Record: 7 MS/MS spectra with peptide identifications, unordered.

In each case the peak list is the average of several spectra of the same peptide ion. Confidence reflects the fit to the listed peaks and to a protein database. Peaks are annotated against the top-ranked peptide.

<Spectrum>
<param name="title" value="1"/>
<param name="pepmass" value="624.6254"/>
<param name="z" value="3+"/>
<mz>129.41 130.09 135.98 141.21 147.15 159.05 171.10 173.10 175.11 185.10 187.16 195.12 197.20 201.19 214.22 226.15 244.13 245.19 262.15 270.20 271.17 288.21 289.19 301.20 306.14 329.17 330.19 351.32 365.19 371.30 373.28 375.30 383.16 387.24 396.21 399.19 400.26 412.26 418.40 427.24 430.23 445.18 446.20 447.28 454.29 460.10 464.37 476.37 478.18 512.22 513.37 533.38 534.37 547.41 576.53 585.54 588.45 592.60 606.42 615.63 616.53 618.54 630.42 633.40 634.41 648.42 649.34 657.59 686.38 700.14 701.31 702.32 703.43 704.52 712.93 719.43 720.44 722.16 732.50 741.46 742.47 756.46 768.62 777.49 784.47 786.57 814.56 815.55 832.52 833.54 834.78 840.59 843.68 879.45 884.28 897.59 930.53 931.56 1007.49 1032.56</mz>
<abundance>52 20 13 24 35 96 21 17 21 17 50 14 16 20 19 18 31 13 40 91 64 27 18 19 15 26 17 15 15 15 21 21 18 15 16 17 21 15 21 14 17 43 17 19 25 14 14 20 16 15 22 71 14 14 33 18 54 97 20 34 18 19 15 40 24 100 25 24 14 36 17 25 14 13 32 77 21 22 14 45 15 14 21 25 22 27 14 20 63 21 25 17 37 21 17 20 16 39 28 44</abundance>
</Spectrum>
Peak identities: 147.15 y1 | 262.15 y2 | 375.30 y3 | 476.37 y4 | 533.38 y5 | 648.42 y6 | 719.43 y7 | 832.52 y8 | 931.56 y9 | 1032.56 y10 | 585.54 y11++ | 657.59 y13++ | 722.16 y14++ | 786.57 y15++ | 843.68 y16++ | 187.16 b2 | 301.20 b3 | 430.23 b4 | 630.42 y6-H2O | 412.26 b4-H2O | 159.05 a2 | 534.37 y5 isotope | 649.34 y6 isotope | 720.44 y7 isotope | 833.54 y8 isotope
Possible sequences:
- DANEESGHTVLAN[+0.9840]GTIDK (almost certain)
Order not shown by the fragments: D1-A2, S6-G7

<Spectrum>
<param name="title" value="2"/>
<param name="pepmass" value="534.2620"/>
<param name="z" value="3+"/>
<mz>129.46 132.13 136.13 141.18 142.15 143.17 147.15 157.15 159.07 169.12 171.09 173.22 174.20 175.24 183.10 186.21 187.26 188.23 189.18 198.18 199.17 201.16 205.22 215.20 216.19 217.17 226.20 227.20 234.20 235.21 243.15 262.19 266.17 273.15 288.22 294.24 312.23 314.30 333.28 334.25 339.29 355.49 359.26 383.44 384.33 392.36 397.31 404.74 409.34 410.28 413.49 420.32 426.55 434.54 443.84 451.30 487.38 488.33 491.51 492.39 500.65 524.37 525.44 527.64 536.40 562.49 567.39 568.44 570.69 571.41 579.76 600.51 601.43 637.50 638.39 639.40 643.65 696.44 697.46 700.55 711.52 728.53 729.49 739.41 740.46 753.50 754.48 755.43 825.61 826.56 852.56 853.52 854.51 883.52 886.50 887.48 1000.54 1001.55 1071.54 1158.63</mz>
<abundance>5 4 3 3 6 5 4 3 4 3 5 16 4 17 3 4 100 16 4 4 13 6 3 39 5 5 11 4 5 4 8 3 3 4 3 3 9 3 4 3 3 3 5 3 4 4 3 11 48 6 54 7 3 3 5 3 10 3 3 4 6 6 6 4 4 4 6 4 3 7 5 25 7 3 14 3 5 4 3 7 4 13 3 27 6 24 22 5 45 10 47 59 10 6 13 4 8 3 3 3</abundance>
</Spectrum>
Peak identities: 175.24 y1 | 312.23 y2 | 409.34 y3 | 524.37 y4 | 638.39 y5 | 739.41 y6 | 886.50 y7 | 443.84 y7++ | 1000.54 y8 | 1071.54 y9 | 536.40 y9++ | 1158.63 y10 | 294.24 y2-H2O | 199.17 b2-H2O | 410.28 y3 isotope | 639.40 y5 isotope | 740.46 y6 isotope | 887.48 y7 isotope | 1001.55 y8 isotope
Possible sequences:
- ESLLSANFTNDPHR (almost certain)
Order not shown by the fragments: E1-L4

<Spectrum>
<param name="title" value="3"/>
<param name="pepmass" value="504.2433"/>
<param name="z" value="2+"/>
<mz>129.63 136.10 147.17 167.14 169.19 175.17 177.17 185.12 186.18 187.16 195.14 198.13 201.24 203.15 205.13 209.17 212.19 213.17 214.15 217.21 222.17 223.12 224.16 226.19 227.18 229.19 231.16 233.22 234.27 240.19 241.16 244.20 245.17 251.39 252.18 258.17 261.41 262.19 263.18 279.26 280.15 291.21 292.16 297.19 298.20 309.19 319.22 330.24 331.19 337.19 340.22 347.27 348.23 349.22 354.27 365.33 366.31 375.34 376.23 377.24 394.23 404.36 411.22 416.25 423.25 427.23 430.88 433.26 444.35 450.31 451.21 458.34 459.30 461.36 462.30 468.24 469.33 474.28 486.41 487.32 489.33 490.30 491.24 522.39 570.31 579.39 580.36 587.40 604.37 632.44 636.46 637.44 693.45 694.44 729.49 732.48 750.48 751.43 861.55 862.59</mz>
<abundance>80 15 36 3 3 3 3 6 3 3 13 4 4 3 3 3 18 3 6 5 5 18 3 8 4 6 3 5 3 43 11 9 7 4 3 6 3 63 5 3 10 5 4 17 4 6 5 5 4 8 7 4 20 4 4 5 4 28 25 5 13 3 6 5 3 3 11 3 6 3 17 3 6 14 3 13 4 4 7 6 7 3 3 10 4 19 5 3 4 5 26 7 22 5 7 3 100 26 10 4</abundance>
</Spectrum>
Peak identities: 147.17 y1 | 262.19 y2 | 375.34 y3 | 522.39 y4 | 579.39 y5 | 636.46 y6 | 693.45 y7 | 750.48 y8 | 258.17 b2 | 244.20 y2-H2O | 732.48 y8-H2O | 430.88 y9-H2O++ | 240.19 b2-H2O | 297.19 b3-H2O | 354.27 b4-H2O | 411.22 b5-H2O | 468.24 b6-H2O | 861.55 b9 or y9-NH3 | 580.36 y5 isotope | 637.44 y6 isotope | 694.44 y7 isotope | 751.43 y8 isotope
Possible sequences:
- EQGGGGFIDK (almost certain)
Order not shown by the fragments: E1-Q2

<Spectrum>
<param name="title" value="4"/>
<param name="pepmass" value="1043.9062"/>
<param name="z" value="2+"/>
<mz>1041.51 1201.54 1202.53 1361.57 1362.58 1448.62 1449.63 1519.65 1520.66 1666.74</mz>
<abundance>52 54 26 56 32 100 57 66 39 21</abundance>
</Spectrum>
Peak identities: 1041.51 y10 | 1201.54 y11 | 1361.57 y12 | 1448.62 y13 | 1519.65 y14 | 1666.74 y15 | 1202.53 y11 isotope | 1362.58 y12 isotope | 1449.63 y13 isotope | 1520.66 y14 isotope
Possible sequences:
- ESGFFASC[+57.0215]C[+57.0215]GC[+57.0215]FSGGETAR (highly likely)
Order not shown by the fragments: E1-F4, G10-R19

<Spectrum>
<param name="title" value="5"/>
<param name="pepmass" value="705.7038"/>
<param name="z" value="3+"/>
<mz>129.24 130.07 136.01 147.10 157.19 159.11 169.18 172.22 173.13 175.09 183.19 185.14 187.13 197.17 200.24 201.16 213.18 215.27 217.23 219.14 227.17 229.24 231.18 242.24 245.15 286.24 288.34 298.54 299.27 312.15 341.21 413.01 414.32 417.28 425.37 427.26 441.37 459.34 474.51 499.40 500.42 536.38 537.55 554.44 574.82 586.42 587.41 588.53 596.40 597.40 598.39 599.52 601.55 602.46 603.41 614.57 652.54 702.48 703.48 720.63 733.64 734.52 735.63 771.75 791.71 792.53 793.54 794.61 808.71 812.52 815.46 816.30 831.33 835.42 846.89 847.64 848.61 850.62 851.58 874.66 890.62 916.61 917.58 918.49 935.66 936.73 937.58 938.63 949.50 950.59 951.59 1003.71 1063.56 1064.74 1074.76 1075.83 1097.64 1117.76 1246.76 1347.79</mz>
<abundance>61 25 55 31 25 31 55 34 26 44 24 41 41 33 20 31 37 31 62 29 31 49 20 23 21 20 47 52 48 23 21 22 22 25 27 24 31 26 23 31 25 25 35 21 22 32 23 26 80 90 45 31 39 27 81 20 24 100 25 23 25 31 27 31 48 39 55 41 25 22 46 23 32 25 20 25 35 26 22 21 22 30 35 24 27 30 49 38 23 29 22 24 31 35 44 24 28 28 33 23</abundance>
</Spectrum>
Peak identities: 175.09 y1 | 288.34 y2 | 417.28 y3 | 603.41 y4 | 702.48 y5 | 815.46 y6 | 916.61 y7 | 1003.71 y8 | 1117.76 y9 | 1246.76 y10 | 1347.79 y11 | 231.18 b2 | 459.34 b4 | 157.19 y1-H2O | 312.15 b3-H2O | 554.44 b5-H2O | 159.11 imm. W | 703.48 y5 isotope | 816.30 y6 isotope
Possible sequences:
- ETVEIPVTENSTIVWELR (almost certain)
Order not shown by the fragments: E1-T2, V3-E4, I5-V7

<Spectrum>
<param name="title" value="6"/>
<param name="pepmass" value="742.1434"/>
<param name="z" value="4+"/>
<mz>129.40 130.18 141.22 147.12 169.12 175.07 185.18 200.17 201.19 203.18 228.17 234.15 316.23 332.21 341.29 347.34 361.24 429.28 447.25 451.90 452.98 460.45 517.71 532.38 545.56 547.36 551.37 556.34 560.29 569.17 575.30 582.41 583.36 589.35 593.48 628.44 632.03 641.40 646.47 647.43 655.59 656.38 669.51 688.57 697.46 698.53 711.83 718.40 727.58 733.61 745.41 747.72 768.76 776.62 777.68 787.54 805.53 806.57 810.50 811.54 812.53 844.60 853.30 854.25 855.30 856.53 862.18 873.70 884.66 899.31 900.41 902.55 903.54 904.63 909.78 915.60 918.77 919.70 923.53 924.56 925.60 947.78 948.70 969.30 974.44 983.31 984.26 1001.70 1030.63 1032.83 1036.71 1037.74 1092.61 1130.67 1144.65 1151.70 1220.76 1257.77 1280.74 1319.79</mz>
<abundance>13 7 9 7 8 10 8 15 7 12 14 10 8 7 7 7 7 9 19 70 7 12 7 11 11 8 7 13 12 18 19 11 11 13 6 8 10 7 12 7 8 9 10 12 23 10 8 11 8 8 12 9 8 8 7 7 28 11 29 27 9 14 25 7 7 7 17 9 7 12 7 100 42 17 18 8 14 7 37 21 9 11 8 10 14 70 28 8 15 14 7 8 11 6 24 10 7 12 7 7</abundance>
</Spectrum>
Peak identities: 147.12 y1 | 234.15 y2 | 347.34 y3 | 460.45 y4 | 589.35 y5 | 718.40 y6 | 805.53 y7 | 902.55 y8 | 451.90 y8++ | 1001.70 y9 | 1130.67 y10 | 169.12 b2 | 547.36 b6 | 646.47 b7 | 745.41 b8 | 711.83 b14++ | 747.72 b15++ | 862.18 b18++ | 575.30 b18+++ | 918.77 b19++ | 983.31 b20++ | 1032.83 b21++ | 628.44 b7-H2O | 141.22 a2 | 228.17 a3 | 806.57 y7 isotope | 903.54 y8 isotope
Possible sequences:
- APSGSFVVKPESVHAGATLEVPSEEILSK (almost certain)
Order not shown by the fragments: A1-P2, S3-F6, K9-H14, G16-T18

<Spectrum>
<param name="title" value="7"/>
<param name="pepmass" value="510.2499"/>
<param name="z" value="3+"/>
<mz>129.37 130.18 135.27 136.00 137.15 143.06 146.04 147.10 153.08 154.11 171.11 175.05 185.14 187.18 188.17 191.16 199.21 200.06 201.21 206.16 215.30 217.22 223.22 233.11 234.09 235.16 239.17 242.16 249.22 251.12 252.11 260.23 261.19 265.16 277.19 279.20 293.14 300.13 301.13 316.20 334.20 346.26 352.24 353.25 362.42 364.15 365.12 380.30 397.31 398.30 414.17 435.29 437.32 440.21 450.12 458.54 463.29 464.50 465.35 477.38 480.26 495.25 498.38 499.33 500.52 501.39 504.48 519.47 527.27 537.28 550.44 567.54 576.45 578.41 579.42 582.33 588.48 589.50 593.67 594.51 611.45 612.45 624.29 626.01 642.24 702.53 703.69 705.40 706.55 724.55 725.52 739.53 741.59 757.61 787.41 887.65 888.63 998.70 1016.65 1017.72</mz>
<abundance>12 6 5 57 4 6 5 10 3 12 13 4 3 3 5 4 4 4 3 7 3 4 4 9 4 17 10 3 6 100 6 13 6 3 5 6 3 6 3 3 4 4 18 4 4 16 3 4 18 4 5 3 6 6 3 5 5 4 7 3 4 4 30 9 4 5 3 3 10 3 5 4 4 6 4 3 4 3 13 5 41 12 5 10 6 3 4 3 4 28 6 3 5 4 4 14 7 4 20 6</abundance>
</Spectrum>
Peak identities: 147.10 y1 | 260.23 y2 | 397.31 y3 | 498.38 y4 | 611.45 y5 | 724.55 y6 | 887.65 y7 | 1016.65 y8 | 582.33 y9++ | 626.01 y10++ | 279.20 b2 | 642.24 b5 | 495.25 b4-H2O | 624.29 b5-H2O | 251.12 a2 | 136.00 imm. Y | 398.30 y3 isotope | 499.33 y4 isotope | 612.45 y5 isotope | 725.52 y6 isotope | 888.63 y7 isotope | 1017.72 y8 isotope
Possible sequences:
- DYSM[+15.9949]EYILTHLK (almost certain)
Order not shown by the fragments: D1-Y2

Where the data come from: The specimen is from Zea mays. Acquired with HCD fragmentation. Fragment m/z values are accurate only to about 0.5.